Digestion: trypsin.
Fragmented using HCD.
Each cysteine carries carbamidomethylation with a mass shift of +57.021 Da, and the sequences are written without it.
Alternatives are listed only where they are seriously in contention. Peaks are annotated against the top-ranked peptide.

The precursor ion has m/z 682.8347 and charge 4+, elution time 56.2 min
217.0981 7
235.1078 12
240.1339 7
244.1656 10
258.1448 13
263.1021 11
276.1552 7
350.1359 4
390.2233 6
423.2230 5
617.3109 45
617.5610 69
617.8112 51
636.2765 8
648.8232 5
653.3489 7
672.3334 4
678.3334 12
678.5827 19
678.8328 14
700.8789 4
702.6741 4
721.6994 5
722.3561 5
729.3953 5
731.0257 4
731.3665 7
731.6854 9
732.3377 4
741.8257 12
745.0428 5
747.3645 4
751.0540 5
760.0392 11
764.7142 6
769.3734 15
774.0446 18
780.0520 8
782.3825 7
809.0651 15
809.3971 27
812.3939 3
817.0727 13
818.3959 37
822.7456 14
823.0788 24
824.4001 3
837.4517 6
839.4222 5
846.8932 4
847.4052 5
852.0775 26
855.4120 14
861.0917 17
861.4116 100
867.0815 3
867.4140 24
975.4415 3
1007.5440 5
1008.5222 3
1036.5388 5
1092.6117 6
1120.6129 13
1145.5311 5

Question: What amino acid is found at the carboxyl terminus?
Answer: Lysine [K].

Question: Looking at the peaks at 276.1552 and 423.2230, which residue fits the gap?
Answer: The two peaks differ by 147.0678; this matches phenylalanine (F), residue mass 147.0684.

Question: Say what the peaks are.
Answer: b22+++ = 861.4116; y21++++ 13C = 617.5610; y21++++ 13C2 = 617.8112; y21++++ = 617.3109; b21+++ = 818.3959; y21+++ 13C = 823.0788; prec-NH3++++ = 678.5827; y22+++ = 861.0917; b20+++ = 769.3734; prec-NH3++++ 13C = 678.8328; y21+++ = 822.7456; y2-H2O+ = 258.1448; a2+ = 235.1078; prec-H2O++++ = 678.3334; b13++ = 741.8257; b2+ = 263.1021; b19+++ = 731.6854; b10++ = 636.2765; y17+++ = 653.3489; y2+ = 276.1552; y6++ = 390.2233; y13++ = 729.3953; y3+ = 423.2230; y8+ = 1036.5388; b15++ = 846.8932; b18+++ = 702.6741; y12++ = 700.8789; b3+ = 350.1359; b17++ = 975.4415

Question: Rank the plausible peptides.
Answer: {"FDSEYERMGRGPGPLQERSLFEK": "secure"}